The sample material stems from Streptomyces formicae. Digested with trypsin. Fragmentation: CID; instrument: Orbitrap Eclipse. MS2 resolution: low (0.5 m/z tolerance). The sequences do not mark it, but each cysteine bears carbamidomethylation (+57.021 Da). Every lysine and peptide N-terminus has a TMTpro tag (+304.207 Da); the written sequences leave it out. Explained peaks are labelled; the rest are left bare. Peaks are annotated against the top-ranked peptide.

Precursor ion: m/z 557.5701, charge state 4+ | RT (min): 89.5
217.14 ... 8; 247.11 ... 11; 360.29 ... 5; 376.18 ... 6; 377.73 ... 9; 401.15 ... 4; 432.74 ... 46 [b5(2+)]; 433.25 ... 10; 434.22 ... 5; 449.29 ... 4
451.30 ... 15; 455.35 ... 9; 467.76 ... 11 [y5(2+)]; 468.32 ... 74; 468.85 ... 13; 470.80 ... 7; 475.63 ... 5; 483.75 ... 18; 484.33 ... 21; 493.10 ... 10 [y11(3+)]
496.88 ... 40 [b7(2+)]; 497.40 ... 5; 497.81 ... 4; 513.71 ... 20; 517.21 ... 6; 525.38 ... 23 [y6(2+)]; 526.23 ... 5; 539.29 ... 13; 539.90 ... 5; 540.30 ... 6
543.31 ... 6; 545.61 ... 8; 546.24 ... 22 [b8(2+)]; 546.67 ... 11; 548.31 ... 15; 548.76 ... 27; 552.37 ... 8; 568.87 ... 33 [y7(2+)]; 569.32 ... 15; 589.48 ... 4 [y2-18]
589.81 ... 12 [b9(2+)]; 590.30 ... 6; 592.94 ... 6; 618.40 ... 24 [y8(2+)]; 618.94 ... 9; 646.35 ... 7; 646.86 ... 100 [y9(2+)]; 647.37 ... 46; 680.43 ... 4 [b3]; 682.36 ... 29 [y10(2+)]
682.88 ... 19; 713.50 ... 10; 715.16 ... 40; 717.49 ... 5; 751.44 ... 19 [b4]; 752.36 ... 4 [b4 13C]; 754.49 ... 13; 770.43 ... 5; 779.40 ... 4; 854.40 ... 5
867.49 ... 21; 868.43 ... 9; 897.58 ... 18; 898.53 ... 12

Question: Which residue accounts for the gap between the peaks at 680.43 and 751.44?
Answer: Taking the difference yields 71.01, in agreement with alanine (A), residue mass 71.04.

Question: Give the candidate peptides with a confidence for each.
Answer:
- FLDALAGVSDPETKR (99%)

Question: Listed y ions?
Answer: y5, y6, y7, y8, y9, y10 and y11.